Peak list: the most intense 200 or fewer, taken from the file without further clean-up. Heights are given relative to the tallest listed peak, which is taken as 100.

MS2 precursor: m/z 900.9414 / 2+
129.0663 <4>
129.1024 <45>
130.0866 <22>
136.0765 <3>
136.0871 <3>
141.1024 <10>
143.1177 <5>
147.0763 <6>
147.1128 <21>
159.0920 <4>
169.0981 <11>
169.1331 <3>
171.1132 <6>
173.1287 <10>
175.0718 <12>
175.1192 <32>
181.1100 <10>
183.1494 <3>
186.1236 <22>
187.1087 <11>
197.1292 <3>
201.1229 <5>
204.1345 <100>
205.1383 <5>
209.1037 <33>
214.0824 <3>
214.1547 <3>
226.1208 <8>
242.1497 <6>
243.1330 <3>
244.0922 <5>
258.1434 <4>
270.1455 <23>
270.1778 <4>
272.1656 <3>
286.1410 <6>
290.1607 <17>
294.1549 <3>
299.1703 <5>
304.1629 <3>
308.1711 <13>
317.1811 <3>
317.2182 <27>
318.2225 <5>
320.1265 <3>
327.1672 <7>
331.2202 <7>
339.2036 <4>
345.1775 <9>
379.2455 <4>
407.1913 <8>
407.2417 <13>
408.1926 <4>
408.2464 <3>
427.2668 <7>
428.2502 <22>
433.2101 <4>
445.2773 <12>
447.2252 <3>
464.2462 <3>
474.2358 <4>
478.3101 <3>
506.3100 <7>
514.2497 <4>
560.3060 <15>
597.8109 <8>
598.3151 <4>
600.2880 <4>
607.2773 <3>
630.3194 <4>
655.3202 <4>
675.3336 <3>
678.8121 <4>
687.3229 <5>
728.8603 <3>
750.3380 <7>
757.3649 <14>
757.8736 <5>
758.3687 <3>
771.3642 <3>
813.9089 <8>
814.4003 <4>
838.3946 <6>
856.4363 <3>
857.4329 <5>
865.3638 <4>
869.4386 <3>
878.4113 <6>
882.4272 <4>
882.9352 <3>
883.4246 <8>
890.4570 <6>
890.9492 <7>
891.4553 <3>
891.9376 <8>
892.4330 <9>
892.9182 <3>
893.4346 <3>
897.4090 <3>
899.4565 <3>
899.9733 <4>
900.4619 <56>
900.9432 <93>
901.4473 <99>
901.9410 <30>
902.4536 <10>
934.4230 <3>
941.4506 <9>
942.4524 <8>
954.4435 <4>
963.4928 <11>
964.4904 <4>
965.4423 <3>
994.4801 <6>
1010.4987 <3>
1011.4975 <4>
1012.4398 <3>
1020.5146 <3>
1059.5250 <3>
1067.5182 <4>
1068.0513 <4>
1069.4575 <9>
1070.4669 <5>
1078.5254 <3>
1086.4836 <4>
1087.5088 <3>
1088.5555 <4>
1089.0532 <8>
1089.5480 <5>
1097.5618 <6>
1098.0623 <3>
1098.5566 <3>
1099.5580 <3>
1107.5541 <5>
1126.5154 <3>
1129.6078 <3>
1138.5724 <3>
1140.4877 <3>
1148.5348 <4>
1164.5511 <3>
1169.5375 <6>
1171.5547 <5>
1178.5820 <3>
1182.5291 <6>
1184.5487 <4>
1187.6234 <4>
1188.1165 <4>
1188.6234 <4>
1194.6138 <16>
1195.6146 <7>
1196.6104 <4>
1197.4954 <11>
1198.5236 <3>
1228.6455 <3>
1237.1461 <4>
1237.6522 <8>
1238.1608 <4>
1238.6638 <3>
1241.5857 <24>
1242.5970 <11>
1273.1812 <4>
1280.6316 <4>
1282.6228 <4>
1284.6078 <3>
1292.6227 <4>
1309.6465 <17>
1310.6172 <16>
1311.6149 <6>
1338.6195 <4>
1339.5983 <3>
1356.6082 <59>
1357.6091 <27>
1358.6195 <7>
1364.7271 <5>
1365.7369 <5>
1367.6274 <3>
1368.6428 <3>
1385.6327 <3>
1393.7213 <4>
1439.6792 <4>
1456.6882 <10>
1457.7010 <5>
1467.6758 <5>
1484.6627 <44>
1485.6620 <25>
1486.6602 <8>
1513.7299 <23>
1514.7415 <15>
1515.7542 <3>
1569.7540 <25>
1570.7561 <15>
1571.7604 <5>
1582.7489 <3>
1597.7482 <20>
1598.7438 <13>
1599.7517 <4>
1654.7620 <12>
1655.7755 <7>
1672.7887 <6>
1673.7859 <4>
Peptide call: SSIGFDSLRYDDQIGK [confident]
Mods: none; Chemical formula: C78H121N21O28; Calculated mass: 1799.8690 Da; Intensity explained: 63%; Backbone bonds with an ion: 13 of 15; Observed mass: 1799.868 Da
Ions assigned:
y1	147.1128
y2	204.1345
y3	317.2182
y4	445.2773
y5	560.3060
y6	675.3336
y7	838.3946
y10	1194.6138
y10²⁺	597.8109
y11	1309.6465
y11²⁺	655.3202
y12	1456.6882
y12²⁺	728.8603
y13	1513.7299
y13²⁺	757.3649
y14²⁺	813.9089
y15²⁺	857.4329
b2	175.0718
b4	345.1775
b6	607.2773
b9	963.4928
b11	1241.5857
b12	1356.6082
b12²⁺	678.8121
b13	1484.6627
b14	1597.7482
b15	1654.7620
y1-H2O	129.1024
y1-NH3	130.0866
y2-H2O	186.1236
y2-NH3	187.1087
y4-H2O	427.2668
y4-NH3	428.2502
y11-NH3	1292.6227
y12-NH3	1439.6792
b3-H2O	270.1455
b4-H2O	327.1672
b5-H2O	474.2358
b12-NH3	1339.5983
a2	147.0763
a4	317.1811
a14	1569.7540
precursor-H2O²⁺	891.9376
precursor²⁺	900.9432
internal IG-CO	143.1177
internal IG	171.1132
internal SI-CO	173.1287
internal SI	201.1229
internal QI-CO	214.1547
internal QI	242.1497
internal DQ	244.0922
internal SIG	258.1434
internal QIG	299.1703
internal GFD	320.1265
internal IGFD	433.2101
immonium Y	136.0765
y2 isotope	205.1383
y3 isotope	318.2225
y10²⁺ isotope	598.3151
y13²⁺ isotope	757.8736
y13²⁺ 2nd isotope	758.3687
precursor-H2O²⁺ isotope	892.4330
precursor²⁺ isotope	901.4473
precursor²⁺ 2nd isotope	901.9410
b9 isotope	964.4904
y10 isotope	1195.6146
y10 2nd isotope	1196.6104
b11 isotope	1242.5970
b12 isotope	1357.6091
b12 2nd isotope	1358.6195
y12 isotope	1457.7010
b13 isotope	1485.6620
b13 2nd isotope	1486.6602
y13 isotope	1514.7415
y13 2nd isotope	1515.7542
a14 isotope	1570.7561
a14 2nd isotope	1571.7604
b14 isotope	1598.7438
b14 2nd isotope	1599.7517
b15 isotope	1655.7755

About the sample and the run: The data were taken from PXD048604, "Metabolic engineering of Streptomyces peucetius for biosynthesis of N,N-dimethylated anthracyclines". The analysed material came from Streptomyces peucetius subsp. caesius. The digesting enzyme was trypsin. Precursors were fragmented using HCD; instrument: Q Exactive HF.